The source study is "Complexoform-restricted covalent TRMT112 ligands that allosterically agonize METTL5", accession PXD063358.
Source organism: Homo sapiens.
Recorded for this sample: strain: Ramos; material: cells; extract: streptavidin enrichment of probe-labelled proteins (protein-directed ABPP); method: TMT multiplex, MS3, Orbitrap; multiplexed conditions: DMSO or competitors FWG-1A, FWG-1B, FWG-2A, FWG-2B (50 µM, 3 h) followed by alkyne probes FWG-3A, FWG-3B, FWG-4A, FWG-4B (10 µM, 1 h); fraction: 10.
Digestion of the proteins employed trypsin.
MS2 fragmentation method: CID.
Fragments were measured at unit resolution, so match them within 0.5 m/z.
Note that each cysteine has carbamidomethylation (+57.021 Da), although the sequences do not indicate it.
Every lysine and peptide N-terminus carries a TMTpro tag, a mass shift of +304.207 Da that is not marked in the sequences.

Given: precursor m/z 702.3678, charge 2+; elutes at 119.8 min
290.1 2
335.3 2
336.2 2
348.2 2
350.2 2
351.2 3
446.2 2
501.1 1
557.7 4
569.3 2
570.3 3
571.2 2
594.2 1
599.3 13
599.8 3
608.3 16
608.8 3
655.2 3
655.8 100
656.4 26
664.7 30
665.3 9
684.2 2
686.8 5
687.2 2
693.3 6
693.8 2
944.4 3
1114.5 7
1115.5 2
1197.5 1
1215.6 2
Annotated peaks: y3+ +TIG = 290.1, b5+ = 944.4, b7+ +GL = 1114.5, b8+ +T = 1215.6, b8-H2O+ = 1197.5, precursor-H2O++ = 693.3, b7+ iso1 = 1115.5
Proposed peptides: {"FQCGFGLTIG": 0.90}
PTMs: only the fixed ones
Elemental formula: C58[13C]7H99N13[15N]2O17S
Calculated monoisotopic mass: 1402.7240 Da
Backbone bonds with an ion: 3 of 9
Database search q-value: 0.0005
Protein: Mitochondrial import receptor subunit TOM40 homolog (TOMM40, O96008)